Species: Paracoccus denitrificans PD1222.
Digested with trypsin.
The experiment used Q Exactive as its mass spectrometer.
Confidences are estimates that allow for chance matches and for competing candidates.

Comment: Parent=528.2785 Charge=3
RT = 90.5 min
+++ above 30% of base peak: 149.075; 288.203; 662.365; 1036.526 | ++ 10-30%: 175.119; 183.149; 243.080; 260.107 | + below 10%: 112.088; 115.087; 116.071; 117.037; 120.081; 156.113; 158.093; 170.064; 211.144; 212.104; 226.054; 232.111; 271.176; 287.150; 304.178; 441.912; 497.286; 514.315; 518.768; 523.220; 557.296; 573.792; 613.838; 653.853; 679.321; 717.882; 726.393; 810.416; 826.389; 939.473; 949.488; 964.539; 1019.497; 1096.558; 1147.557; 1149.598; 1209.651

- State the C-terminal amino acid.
  Arginine (R)

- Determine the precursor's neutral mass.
  It is 1581.814 Da, since (m/z − 1.00728) × 3 gives that value.

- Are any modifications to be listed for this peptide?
  No, none to report.

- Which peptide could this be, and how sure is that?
  MQPIFRPYFDLR
Estimated probability: 99%
Other candidates: n/a

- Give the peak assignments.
  y(1) at 175.119; y(2) at 288.203; y(6) at 810.416; y(8)²⁺ at 557.296; y(9)²⁺ at 613.838; y(10)²⁺ at 662.365; y(10)³⁺ at 441.912; y(11)²⁺ at 726.393; b(2) at 260.107; y(1)-NH3 at 158.093; y(2)-NH3 at 271.176; y(7)-NH3 at 949.488; y(8)-NH3 at 1096.558; y(9)-NH3 at 1209.651; y(10)-NH3²⁺ at 653.853; y(11)-NH3²⁺ at 717.882; b(2)-NH3 at 243.080; a(2) at 232.111; internal PI-CO at 183.149; internal PI at 211.144; internal FR at 304.178; internal PIFR at 514.315; internal PYFD at 523.220; imm. R-NH3 at 112.088; imm. F at 120.081